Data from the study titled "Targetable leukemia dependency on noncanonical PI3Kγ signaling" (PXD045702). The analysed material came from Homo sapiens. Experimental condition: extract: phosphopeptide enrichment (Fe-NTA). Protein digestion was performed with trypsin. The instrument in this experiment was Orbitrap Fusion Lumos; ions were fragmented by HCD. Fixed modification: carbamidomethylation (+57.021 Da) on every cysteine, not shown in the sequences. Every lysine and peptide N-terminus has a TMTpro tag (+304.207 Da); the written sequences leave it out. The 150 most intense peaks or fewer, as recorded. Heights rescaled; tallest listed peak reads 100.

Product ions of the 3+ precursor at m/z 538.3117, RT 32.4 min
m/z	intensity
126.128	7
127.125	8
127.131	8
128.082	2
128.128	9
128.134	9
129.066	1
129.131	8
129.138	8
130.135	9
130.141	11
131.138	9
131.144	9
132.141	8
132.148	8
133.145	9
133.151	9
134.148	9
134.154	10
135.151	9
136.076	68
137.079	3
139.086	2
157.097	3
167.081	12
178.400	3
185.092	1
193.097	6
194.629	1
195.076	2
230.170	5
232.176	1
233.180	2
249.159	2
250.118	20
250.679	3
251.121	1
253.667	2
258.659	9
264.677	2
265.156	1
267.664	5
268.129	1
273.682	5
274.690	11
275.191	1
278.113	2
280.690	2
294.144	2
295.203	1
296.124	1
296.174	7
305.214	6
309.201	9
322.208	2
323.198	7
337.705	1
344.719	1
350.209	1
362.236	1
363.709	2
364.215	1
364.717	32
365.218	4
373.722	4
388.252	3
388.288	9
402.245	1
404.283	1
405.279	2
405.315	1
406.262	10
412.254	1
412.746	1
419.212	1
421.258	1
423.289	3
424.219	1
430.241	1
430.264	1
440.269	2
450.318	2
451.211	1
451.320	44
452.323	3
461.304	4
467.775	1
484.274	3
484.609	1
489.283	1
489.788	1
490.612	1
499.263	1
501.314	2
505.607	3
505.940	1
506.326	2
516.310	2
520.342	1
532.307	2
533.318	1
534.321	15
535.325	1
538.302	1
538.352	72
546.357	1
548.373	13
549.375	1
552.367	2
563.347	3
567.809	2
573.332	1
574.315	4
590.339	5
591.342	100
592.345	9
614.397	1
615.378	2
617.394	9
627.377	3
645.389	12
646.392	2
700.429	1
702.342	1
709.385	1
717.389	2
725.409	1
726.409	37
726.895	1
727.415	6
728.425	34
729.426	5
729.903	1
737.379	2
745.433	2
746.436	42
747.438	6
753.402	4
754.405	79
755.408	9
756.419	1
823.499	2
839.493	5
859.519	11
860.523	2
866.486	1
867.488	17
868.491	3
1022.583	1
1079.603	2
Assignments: reporter ion (126.13), reporter ion (127.13), reporter ion (127.13), reporter ion (128.13), reporter ion (128.13), reporter ion (129.13), reporter ion (129.14), reporter ion (130.14), reporter ion (130.14), reporter ion (131.14), reporter ion (131.14), reporter ion (132.14), reporter ion (132.15), reporter ion (133.15), reporter ion (133.15), reporter ion (134.15), reporter ion (134.15), reporter ion (135.15), imm. Y (136.08), imm. Y 13C (137.08), internal-S(-18.01)P-CO (139.09), internal-S(-18.01)P (167.08), y2++ (274.69), y2++ 13C (275.19), internal-ES(-18.01)P-H2O (278.11), internal-ES(-18.01)P (296.12), cleaved tag (305.21), y3++ (309.20), y4-H2O++ (364.72), y4-H2O++ 13C (365.22), y4++ (373.72), b1+ (406.26), y5-H2O++ (421.26), y5++ (430.26), y1+ (451.32), y1+ 13C (452.32), a2+ (506.33), b2-H2O+ (516.31), parent-H2O+++ (532.31), b2+ (534.32), b2+ 13C (535.33), y2+ (548.37), y2+ 13C (549.38), a3+ (563.35), b3-H2O+ (573.33), b3-NH3+ (574.32), b3+ (591.34), b3+ 13C (592.35), y3+ (617.39), a4+ (726.41), a4+ 13C (727.42), y4-H2O+ (728.43), y4-H2O+ 13C (729.43), b4-NH3+ (737.38), y4+ (746.44), y4+ 13C (747.44), b4+ (754.41), b4+ 13C (755.41), a5+ (839.49), y5+ (859.52), y5+ 13C (860.52), b5+ (867.49), b5+ 13C (868.49), y6+ (1022.58), y7+ (1079.60)
Likeliest peptide: TQGYLES(-18.01)PK
Est. probability: 0.90
Molecular formula: C61[13C]14H119N13[15N]4O21; Calculated monoisotopic mass: 1611.9118 Da; Intensity explained: 74%; Bond coverage: 8 of 8; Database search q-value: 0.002; Protein match: Cyclic AMP-dependent transcription factor ATF-7 (ATF7, P17544); Position in protein: 407-415; Protein's organism: Homo sapiens